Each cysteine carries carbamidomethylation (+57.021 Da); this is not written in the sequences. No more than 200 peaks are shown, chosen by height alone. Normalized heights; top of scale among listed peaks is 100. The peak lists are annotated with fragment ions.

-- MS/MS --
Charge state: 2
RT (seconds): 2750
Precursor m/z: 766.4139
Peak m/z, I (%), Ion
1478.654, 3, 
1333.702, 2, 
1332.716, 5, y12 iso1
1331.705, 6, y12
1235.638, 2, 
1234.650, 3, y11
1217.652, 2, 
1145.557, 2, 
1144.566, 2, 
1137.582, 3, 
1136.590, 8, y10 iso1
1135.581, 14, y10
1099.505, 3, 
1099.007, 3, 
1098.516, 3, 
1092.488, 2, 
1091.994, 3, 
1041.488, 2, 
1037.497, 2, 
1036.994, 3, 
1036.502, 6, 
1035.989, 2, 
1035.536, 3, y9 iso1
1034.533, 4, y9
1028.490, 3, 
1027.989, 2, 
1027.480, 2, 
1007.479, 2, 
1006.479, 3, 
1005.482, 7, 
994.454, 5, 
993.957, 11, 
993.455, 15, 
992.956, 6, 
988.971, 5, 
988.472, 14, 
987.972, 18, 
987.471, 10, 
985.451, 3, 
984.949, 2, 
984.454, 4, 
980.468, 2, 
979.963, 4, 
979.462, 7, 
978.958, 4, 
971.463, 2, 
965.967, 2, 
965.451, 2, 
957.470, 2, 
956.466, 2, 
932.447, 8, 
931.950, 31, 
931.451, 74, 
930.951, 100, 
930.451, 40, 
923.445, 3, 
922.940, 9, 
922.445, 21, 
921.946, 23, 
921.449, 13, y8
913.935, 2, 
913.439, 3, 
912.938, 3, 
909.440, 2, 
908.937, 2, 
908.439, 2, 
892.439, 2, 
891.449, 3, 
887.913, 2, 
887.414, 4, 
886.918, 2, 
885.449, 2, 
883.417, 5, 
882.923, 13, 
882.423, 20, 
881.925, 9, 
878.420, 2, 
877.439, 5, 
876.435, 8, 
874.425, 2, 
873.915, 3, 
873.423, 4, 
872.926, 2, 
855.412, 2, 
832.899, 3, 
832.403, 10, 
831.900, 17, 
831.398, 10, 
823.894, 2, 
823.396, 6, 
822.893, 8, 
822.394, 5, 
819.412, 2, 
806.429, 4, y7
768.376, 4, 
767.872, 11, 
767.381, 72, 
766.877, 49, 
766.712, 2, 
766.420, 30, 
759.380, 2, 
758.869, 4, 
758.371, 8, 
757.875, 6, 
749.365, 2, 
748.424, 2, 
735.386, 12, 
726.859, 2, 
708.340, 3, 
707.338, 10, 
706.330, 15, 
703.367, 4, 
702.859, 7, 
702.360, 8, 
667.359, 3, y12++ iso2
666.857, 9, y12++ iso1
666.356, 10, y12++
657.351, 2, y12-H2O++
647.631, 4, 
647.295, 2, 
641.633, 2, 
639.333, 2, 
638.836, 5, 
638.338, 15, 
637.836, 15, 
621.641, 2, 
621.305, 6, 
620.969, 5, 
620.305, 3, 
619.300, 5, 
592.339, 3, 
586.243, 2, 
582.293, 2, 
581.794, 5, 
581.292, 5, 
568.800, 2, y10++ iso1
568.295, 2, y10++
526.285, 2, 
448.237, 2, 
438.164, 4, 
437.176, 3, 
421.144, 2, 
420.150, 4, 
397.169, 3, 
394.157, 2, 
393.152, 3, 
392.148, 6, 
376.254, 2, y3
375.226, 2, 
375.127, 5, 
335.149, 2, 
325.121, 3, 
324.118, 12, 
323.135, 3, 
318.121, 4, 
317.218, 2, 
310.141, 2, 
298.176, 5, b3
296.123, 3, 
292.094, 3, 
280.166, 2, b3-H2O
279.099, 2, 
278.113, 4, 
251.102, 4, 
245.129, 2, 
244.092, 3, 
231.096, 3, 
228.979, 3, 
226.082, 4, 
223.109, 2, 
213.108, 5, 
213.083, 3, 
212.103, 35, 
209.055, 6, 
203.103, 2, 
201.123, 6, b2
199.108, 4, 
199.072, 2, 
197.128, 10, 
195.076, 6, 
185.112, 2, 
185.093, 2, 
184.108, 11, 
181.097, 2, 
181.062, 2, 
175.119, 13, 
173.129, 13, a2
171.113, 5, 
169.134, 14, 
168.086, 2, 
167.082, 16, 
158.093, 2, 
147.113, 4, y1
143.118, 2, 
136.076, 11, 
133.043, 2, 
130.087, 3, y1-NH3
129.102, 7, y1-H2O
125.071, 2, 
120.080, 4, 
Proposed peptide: TVPVTLDVDTDTKK (0.90)
Mods: none | Chemical formula: C66H114N16O25 | Precursor error: -0.6 ppm | Neutral mass: 1530.813 Da | Cleavage: one end was not made by the enzyme

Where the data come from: Sample details: organism: Metallosphaera javensis; material: whole cells; treatment: none (host monoculture). Digestion: trypsin. Instrument used: Orbitrap Exploris 480. Fragmentation used: HCD.